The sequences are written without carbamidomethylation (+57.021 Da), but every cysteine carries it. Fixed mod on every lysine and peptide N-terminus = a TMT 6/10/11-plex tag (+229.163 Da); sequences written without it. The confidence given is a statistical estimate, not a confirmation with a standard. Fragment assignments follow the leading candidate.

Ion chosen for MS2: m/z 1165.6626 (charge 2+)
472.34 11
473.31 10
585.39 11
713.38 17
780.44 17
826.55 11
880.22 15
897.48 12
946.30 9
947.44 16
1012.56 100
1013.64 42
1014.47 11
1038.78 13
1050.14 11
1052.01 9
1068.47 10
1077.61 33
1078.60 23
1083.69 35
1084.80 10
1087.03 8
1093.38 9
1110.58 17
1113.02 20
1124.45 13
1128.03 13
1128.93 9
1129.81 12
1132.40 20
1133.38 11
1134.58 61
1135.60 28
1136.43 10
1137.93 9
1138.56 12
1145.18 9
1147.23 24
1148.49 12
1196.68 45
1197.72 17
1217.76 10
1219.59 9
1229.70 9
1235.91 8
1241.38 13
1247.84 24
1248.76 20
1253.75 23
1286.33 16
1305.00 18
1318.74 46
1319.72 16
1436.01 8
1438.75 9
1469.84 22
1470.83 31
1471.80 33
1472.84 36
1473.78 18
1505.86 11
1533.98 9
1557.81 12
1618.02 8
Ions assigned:
  780.44 y4
  1077.61 y7
  1134.58 y8
  1247.84 y9
  1318.74 y10
  1618.02 y13
  472.34 b2
  585.39 b3
  713.38 b4
  826.55 b5
  897.48 b6
  1012.56 b7
  1083.69 b8
  1196.68 b9
  1253.75 b10
  1229.70 y9-H2O
  1013.64 b7 M+1
  1078.60 y7 M+1
  1084.80 b8 M+1
  1135.60 y8 M+1
  1197.72 b9 M+1
  1248.76 y9 M+1
  1319.72 y10 M+1
Peptide candidates:
1. ELLQLADALGPSICMLK (0.99)
PTMs: only the fixed ones
Monoisotopic mass: 2329.3155 Da
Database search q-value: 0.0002
Organism: Homo sapiens
Precursor neutral mass: 2329.311 Da

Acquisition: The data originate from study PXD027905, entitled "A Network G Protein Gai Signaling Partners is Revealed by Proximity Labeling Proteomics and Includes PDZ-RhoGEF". The sample was sourced from Homo sapiens. Protein cleavage by trypsin. The spectra come from Orbitrap Fusion, and fragmentation was by CID. Low-resolution MS/MS; allow 0.5 m/z on fragment masses.